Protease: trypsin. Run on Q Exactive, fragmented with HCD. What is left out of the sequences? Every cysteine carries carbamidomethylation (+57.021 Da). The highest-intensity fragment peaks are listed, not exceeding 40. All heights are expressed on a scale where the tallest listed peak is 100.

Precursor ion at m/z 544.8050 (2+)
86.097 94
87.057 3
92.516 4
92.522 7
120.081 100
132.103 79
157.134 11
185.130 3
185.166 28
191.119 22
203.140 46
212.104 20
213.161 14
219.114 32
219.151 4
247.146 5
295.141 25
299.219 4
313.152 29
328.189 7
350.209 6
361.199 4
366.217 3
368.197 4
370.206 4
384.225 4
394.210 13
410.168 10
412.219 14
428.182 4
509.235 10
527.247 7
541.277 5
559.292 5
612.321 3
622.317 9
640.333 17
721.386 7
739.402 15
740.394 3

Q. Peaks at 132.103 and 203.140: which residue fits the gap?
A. For a gap of 71.037, the match is alanine (A), with residue mass 71.037.

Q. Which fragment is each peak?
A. 132.103 [y1+], 203.140 [y2+], 350.209 [y3+], 213.161 [b2+], 328.189 [b3+], 640.333 [b6+], 739.402 [b7+], 185.130 [y2-H2O+], 622.317 [b6-H2O+], 721.386 [b7-H2O+], 185.166 [a2+], 191.119 [internal FA-CO], 212.104 [internal PN], 219.114 [internal FA], 219.151 [internal VF-CO], 247.146 [internal VF], 295.141 [internal PNT-H2O], 313.152 [internal PNT], 412.219 [internal PNTV], 428.182 [internal DPNT], 559.292 [internal PNTVF], 86.097 [immonium L/I], 87.057 [immonium N], 120.081 [immonium F]

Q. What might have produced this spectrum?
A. VLDPNTVFAL 0.99

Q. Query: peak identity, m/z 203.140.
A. Identity of m/z 203.140: y2+ - the last 2 residues (AL), charge 1+.